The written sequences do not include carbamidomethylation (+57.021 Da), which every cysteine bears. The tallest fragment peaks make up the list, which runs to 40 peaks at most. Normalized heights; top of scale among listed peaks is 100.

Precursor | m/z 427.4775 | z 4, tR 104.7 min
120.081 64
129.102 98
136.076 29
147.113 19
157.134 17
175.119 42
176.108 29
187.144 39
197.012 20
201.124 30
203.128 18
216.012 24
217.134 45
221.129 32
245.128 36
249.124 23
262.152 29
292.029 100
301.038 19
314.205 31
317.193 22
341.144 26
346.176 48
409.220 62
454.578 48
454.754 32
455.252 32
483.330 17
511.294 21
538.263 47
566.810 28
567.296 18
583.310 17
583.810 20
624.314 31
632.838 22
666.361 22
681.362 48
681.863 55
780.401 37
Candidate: PFTPNEIKNKEFSR
Estimated probability: 0.99
Monoisotopic mass: 1705.8788 Da; Share of listed intensity explained: 57%; Order taken from the database: P1-F2, N5-E6
Fragment ions: immonium F at 120.081, y1 at 175.119, a2 at 217.134, internal FT-CO at 221.129, b2 at 245.128, internal FT at 249.124, y2 at 262.152, internal PNE at 341.144, b3 at 346.176, y3 at 409.220, y11+++ at 454.578, y7++ at 454.754, y7++ isotope at 455.252, y8++ at 511.294, y4 at 538.263, y9-H2O++ at 566.810, y10++ at 632.838, y5 at 666.361, y11++ at 681.362, y11++ isotope at 681.863, y6 at 780.401

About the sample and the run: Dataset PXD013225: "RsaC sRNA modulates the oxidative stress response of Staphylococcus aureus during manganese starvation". This one is from Staphylococcus aureus. Sample conditions: material: cytoplasmic proteins; method: label-free nanoLC-MS/MS. Proteolysis was carried out with trypsin.